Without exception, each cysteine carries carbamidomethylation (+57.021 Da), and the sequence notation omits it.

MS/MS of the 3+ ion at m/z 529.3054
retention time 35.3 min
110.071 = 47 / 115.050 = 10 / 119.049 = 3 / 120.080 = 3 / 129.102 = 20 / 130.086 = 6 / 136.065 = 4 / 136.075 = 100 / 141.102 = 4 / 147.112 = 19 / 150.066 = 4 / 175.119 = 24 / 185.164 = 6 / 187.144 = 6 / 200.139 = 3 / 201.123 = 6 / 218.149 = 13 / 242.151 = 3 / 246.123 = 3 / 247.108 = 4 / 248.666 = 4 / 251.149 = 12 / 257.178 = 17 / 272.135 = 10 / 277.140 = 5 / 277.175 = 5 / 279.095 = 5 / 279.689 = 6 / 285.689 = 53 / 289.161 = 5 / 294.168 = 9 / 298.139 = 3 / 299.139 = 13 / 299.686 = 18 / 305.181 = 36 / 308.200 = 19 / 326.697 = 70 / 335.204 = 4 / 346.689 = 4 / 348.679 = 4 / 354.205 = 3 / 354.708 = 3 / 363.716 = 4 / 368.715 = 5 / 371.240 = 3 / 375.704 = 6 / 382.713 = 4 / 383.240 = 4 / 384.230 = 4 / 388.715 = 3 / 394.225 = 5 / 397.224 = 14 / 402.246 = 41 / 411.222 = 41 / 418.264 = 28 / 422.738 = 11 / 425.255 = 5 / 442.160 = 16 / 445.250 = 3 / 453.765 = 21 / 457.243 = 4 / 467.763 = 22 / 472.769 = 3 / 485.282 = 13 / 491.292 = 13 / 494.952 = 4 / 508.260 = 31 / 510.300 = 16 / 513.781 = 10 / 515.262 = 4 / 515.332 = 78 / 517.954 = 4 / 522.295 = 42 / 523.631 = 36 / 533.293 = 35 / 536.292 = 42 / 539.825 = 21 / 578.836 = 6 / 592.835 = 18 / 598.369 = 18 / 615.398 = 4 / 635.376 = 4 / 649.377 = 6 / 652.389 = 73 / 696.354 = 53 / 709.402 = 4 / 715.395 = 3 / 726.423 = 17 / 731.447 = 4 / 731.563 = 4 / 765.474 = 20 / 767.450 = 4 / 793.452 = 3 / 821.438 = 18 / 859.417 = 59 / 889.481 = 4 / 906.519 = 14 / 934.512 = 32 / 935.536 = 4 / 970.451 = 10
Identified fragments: 175.12: y1 +R, 289.16: y2 +N, 402.25: y3 +L, 515.33: y4 +L, 652.39: y5 +H, 326.70: y5++, 765.47: y6 +L, 383.24: y6++, 539.83: y8++ +K[GG]A, 294.17: b2 +HR, 508.26: b4 +VD, 375.70: b5++ +K[GG], 821.44: b6 +A, 411.22: b6++, 934.51: b7 +L, 467.76: b7++, 536.29: b8++ +H, 592.84: b9++ +L, 649.38: b10++ +L, 272.14: y2-NH3, 277.14: b2-NH3, 246.12: b4-NH3++, 906.52: a7, 523.63: precursor-NH3+++, 793.45: precursor++, 251.15: internal LH, 457.24: internal VDK[GG], 110.07: imm. H
Putative peptide: HRVDK[GG]ALHLLNR
P(correct): 99%
Alternative assignments: -
Chemical formula: C68H116N26O18; Calculated monoisotopic mass: 1584.8961 Da; Precursor mass error: -1.1 ppm; Matched intensity: 44%; Bond coverage: 9 of 11; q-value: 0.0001; Protein match: Antiviral innate immune response effector IFIT1 (Ifit1, Q64282); Position in protein: 256-267; Species: Mus musculus; Neutral mass: 1584.894 Da; Order not shown by the fragments: H1-R2, V3-D4

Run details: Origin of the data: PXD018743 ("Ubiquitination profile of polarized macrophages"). Organism(s): Mus musculus. Peptides were generated by digestion with trypsin. Acquisition: HCD on Q Exactive.